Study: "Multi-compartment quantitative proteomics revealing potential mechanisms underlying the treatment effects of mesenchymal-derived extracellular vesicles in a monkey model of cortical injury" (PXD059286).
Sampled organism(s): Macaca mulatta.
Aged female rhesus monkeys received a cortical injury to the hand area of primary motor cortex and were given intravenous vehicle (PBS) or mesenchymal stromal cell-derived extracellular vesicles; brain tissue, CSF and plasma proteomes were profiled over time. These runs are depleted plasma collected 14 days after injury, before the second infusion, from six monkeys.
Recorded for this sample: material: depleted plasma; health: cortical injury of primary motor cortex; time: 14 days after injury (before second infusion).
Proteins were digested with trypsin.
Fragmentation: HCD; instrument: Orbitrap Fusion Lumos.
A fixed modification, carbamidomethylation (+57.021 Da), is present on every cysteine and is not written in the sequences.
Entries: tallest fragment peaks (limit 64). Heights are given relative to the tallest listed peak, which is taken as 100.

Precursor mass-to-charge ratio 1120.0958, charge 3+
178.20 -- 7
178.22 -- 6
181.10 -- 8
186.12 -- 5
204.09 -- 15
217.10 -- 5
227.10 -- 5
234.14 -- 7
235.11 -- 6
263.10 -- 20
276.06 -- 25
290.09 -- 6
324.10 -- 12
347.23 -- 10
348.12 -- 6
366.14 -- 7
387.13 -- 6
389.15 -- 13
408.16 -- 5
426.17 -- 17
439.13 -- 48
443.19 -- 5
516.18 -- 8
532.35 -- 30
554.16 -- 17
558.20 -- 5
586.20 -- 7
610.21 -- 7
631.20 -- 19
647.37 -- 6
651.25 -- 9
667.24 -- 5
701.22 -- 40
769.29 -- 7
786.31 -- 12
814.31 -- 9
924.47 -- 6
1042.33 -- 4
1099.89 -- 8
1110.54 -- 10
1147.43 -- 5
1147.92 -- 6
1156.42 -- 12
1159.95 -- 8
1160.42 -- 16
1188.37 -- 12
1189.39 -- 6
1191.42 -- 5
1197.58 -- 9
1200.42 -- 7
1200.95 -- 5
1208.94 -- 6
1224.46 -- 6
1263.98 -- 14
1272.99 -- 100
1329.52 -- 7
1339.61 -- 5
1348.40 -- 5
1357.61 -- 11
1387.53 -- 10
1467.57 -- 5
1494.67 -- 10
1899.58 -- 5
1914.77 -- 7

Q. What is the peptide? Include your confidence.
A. FDYCDIPECEDECMHCSGENYDGKISK, 99%

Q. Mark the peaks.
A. y2 234.14, y3 347.23, y5 532.35, y6 647.37, y8 924.47, y10 1110.54, y11 1197.58, y12 1357.61, y13 1494.67, y16 1914.77, y19²⁺ 1159.95, y20²⁺ 1224.46, y21²⁺ 1272.99, y22²⁺ 1329.52, b2 263.10, b3 426.17, b4 586.20, b5 701.22, b6 814.31, b9 1200.42, y12-H2O 1339.61, y21-H2O²⁺ 1263.98, b3-H2O 408.16, a2 235.11, a4 558.20, a6 786.31, GK internal 186.12, PE internal 227.10, CD internal 276.06, YC internal 324.10, PEC internal 387.13, CDI internal 389.15, DYC internal 439.13, PECE internal 516.18, DYCD internal 554.16, PECED internal 631.20

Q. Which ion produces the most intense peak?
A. At m/z 1272.99 the ion is y21²⁺, which denotes the last 21 residues (PECEDECMHCSGENYDGKISK), charge 2+.

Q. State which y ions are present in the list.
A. y2, y3, y5, y6, y8, y10, y11, y12, y13, y16, y19, y20, y21 and y22.